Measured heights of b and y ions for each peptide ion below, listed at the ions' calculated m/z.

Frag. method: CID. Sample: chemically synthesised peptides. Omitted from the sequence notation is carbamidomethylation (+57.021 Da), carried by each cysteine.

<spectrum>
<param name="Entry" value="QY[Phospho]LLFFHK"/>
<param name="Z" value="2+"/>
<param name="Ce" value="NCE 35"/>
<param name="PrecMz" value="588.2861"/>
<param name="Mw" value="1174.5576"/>
<MZ>284.172 372.096 431.240 485.180 515.233 524.257 578.309 598.264 691.393 745.332 804.477 892.400 1029.459 1047.506</MZ>
<intensity>5 4 34 60 7 4 60 100 24 6 10 3 4 2</intensity>
<label>"y2" "b2" "y3" "b3" "b7++" "y7++" "y4" "b4" "y5" "b5" "y6" "b6" "b7" "y7"</label>
</spectrum>

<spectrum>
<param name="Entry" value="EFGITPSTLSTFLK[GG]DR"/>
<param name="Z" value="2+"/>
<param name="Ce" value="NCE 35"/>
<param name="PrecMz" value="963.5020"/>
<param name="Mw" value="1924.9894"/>
<MZ>290.146 334.140 447.224 532.284 548.271 645.324 689.870 732.356 740.394 792.436 796.936 818.933 825.446 833.404 876.446 893.484 898.981 946.488 980.516 1033.520 1093.600 1134.568 1194.648 1281.680 1378.733 1394.720 1479.780 1636.858 1751.885</MZ>
<intensity>2 2 8 12 7 13 29 2 35 12 4 4 11 3 1 13 6 10 29 2 11 3 7 6 100 2 28 3 2</intensity>
<label>"y2" "b3" "b4" "y3" "b5" "b6" "y11++" "b7" "y12++" "y5" "y13++" "b14++" "y14++" "b8" "b15++" "y6" "y15++" "b9" "y7" "b10" "y8" "b11" "y9" "y10" "y11" "b13" "y12" "b14" "b15"</label>
</spectrum>

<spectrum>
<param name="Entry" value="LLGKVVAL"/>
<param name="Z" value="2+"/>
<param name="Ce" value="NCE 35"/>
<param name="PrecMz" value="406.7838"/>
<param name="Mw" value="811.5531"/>
<MZ>132.102 203.139 227.175 341.237 350.242 511.360 586.392 610.429 681.466 699.476</MZ>
<intensity>4 6 35 4 2 1 100 9 16 6</intensity>
<label>"y1" "y2" "b2" "b7++" "y7++" "b5" "y6" "b6" "b7" "y7"</label>
</spectrum>

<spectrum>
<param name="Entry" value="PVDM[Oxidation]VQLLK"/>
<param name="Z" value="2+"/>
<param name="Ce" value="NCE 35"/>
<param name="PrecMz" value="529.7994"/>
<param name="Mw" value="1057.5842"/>
<MZ>197.128 260.197 312.155 373.281 374.225 431.739 459.191 481.273 501.340 558.259 600.408 686.318 747.443 799.402 862.470 912.486 961.539</MZ>
<intensity>17 8 12 14 3 5 9 7 24 9 9 16 11 22 100 13 13</intensity>
<label>"b2" "y2" "b3" "y3" "y6++" "y7++" "b4" "y8++" "y4" "b5" "y5" "b6" "y6" "b7" "y7" "b8" "y8"</label>
</spectrum>

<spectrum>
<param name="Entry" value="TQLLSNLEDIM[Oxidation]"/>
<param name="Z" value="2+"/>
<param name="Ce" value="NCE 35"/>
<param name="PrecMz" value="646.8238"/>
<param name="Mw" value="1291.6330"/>
<MZ>230.114 279.137 343.198 394.164 456.282 523.207 543.314 636.291 657.357 750.334 770.441 837.366 899.483 950.450 1014.510 1127.594</MZ>
<intensity>12 18 29 47 47 65 35 82 24 35 65 65 53 18 18 100</intensity>
<label>"b2" "y2" "b3" "y3" "b4" "y4" "b5" "y5" "b6" "y6" "b7" "y7" "b8" "y8" "b9" "b10"</label>
</spectrum>

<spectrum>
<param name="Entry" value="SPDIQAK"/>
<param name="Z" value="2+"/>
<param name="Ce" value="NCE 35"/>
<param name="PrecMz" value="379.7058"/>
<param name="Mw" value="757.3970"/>
<MZ>147.113 185.092 218.150 287.663 300.119 336.190 346.208 413.203 459.293 541.262 574.320 612.299 671.372</MZ>
<intensity>4 17 5 2 7 100 11 3 11 5 58 4 4</intensity>
<label>"y1" "b2" "y2" "y5++" "b3" "y6++" "y3" "b4" "y4" "b5" "y5" "b6" "y6"</label>
</spectrum>